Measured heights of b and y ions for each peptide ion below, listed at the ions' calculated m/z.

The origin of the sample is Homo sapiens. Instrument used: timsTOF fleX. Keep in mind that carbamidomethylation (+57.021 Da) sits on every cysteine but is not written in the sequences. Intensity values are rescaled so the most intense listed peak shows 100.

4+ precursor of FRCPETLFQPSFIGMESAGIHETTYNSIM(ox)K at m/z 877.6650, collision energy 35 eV
294.15 = 11 (y2);
345.66 = 17 (b5^2);
396.18 = 10 (b6^2);
452.72 = 11 (b7^2);
464.21 = 7 (b3);
494.26 = 9 (y4);
526.26 = 25 (b8^2);
561.26 = 10 (b4);
590.28 = 46 (b9^2);
608.31 = 17 (y5);
620.29 = 15 (y10^2);
638.81 = 13 (b10^2);
682.33 = 13 (b11^2);
690.30 = 20 (b5);
705.34 = 10 (y12^2);
740.86 = 10 (y13^2);
755.86 = 11 (b12^2);
771.37 = 10 (y6);
784.37 = 12 (y14^2);
791.35 = 18 (b6);
812.40 = 12 (b13^2);
840.91 = 19 (b14^2);
848.90 = 16 (y15^2);
872.42 = 9 (y7);
904.43 = 86 (b7);
906.43 = 10 (b15^2);
914.42 = 22 (y16^2);
942.93 = 57 (y17^2);
970.96 = 10 (b16^2);
973.47 = 12 (y8);
999.47 = 34 (y18^2);
1014.47 = 12 (b17^2);
1049.99 = 2 (b18^2);
1051.50 = 24 (b8);
1073.00 = 27 (y19^2);
1078.50 = 10 (b19^2);
1102.51 = 16 (y9);
1116.52 = 19 (y20^2);
1135.04 = 9 (b20^2);
1165.05 = 100 (y21^2);
1179.56 = 24 (b9);
1229.07 = 11 (y22^2);
1239.57 = 7 (y10);
1302.61 = 12 (y23^2);
1318.62 = 5 (b23^2);
1363.65 = 2 (b11);
1409.67 = 4 (y12);
1409.67 = 4 (y25^2);
1480.71 = 2 (y13);
1510.71 = 8 (b12)

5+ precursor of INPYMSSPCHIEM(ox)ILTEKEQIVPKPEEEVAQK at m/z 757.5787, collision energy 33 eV
228.13 = 41 (b2);
346.21 = 55 (y3);
416.71 = 8 (y7^2);
445.28 = 46 (y4);
488.25 = 58 (b4);
577.81 = 100 (y10^2);
619.29 = 28 (b5);
627.34 = 56 (y11^2);
703.36 = 37 (y6);
706.32 = 58 (b6);
747.91 = 64 (y13^2);
812.43 = 88 (y14^2);
876.48 = 41 (y15^2);
929.46 = 8 (y8);
941.00 = 68 (y16^2);
991.53 = 66 (y17^2);
1154.61 = 32 (y10);
1178.13 = 21 (y20^2)

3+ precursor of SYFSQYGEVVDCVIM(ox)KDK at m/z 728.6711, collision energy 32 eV
390.23 = 20 (y3);
537.27 = 49 (y4);
562.28 = 50 (y9^2);
676.33 = 43 (y11^2);
704.84 = 39 (y12^2);
786.38 = 38 (y13^2);
850.41 = 44 (y14^2);
893.92 = 38 (y15^2);
909.45 = 5 (y7);
962.39 = 31 (b8);
967.46 = 100 (y16^2);
1024.48 = 12 (y8);
1222.62 = 17 (y10)

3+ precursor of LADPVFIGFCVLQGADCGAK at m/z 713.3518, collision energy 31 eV
621.27 = 12 (y6);
643.34 = 21 (b6);
663.30 = 47 (y12^2);
678.29 = 75 (y7);
748.36 = 100 (y14^2);
756.43 = 66 (b7);
806.35 = 46 (y8);
813.45 = 92 (b8);
821.89 = 48 (y15^2);
919.43 = 71 (y9);
919.95 = 67 (y17^2);
977.46 = 72 (y18^2);
1018.50 = 11 (y10);
1120.55 = 61 (b10);
1178.53 = 26 (y11);
1219.62 = 27 (b11)

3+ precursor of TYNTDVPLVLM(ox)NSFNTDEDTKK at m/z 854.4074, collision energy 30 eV
265.12 = 33 (b2);
595.24 = 27 (b5);
620.33 = 45 (y5);
649.80 = 100 (y11^2);
694.30 = 12 (b6);
779.86 = 89 (y13^2);
934.46 = 63 (y16^2);
950.44 = 51 (y8);
983.99 = 58 (y17^2);
1041.51 = 51 (y18^2);
1092.03 = 70 (y19^2);
1149.05 = 86 (y20^2)

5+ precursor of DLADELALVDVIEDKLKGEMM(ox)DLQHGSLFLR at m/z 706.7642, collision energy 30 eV
229.12 = 80 (b2);
300.16 = 65 (b3);
544.22 = 21 (b5);
657.31 = 43 (b6);
666.84 = 74 (y11^2);
692.41 = 23 (y6);
728.35 = 100 (b7);
796.88 = 45 (y13^2);
825.39 = 27 (y14^2);
829.47 = 53 (y7);
841.43 = 55 (b8);
889.44 = 81 (y15^2);
945.98 = 54 (y16^2);
969.53 = 64 (b18^2);
1132.06 = 52 (y19^2);
1188.61 = 74 (y20^2)

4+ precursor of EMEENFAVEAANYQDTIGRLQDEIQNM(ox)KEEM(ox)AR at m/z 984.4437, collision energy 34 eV
519.18 = 76 (b4);
633.22 = 44 (b5);
705.82 = 51 (y11^2);
763.33 = 22 (y12^2);
780.29 = 100 (b6);
851.32 = 35 (b7);
950.39 = 36 (b8);
1079.44 = 52 (b9);
1141.52 = 53 (b20^2);
1155.05 = 34 (y19^2)